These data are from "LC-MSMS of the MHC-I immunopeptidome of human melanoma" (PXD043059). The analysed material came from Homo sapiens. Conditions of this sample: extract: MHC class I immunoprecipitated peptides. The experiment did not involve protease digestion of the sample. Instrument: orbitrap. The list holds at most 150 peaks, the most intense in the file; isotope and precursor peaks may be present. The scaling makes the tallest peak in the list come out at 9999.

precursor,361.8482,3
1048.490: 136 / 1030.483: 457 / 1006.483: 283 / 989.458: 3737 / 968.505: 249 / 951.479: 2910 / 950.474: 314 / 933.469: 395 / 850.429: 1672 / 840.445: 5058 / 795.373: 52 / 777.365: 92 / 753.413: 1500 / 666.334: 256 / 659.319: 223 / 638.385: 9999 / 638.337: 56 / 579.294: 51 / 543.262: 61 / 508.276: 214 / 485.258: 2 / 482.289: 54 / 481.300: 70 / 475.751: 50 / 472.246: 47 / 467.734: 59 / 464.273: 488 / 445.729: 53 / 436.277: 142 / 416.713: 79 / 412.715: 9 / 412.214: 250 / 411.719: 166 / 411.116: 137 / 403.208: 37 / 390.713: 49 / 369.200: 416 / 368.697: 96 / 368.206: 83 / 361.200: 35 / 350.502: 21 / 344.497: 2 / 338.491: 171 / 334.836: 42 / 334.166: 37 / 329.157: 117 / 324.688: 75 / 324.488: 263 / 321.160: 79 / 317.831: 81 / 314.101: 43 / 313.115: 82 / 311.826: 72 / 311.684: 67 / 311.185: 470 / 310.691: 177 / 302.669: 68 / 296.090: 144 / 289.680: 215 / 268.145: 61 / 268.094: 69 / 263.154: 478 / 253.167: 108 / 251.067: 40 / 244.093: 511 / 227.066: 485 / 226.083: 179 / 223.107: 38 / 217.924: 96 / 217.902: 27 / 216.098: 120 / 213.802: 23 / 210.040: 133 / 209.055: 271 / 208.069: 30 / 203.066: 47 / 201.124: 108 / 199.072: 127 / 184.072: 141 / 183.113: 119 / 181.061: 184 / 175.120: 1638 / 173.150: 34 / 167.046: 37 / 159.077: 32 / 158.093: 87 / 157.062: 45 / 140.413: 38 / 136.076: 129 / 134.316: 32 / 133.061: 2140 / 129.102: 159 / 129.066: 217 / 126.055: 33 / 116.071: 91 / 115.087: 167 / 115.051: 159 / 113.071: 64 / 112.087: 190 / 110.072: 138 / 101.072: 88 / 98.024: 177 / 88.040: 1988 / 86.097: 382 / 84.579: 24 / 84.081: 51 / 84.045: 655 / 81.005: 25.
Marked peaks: y1 +R (175.120), y3 +GH (369.200), y4++ +R (263.154), y5 +I (638.385), y6 +D (753.413), y7 +S (840.445), y8 +Q (968.505), b2 +DQ (244.093), y1-NH3 (158.093), y4-NH3 (508.276), y5-NH3++ (311.185), y6-H2O++ (368.206), y6-NH3++ (368.697), y7-H2O++ (411.719), y7-NH3++ (412.214), y8-NH3 (951.479), y8-H2O++ (475.751), b2-H2O (226.083), b2-NH3 (227.066), b3-H2O (313.115), b3-NH3 (314.101), a1 (88.040), a2 (216.098), internal-SD (203.066), internal-IRGH (464.273), Q-NH3 immonium (84.045), L/I immonium (86.097), Q immonium (101.072), H immonium (110.072), R-NH3 immonium (112.087), y5-NH3++ isotope (311.684), y7-NH3++ isotope (412.715)
Peptide: DQSDIRGHR [0.99]
PTMs: none
Elemental formula: C42H70N18O16
Precursor error: +1.0 ppm
Explained intensity: 66%
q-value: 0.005
Source protein: Lon protease homolog 2, peroxisomal (LONP2, Q86WA8)
Organism: Homo sapiens
Neutral mass: 1082.523 Da
Order not fixed by the main ion series: G7-H8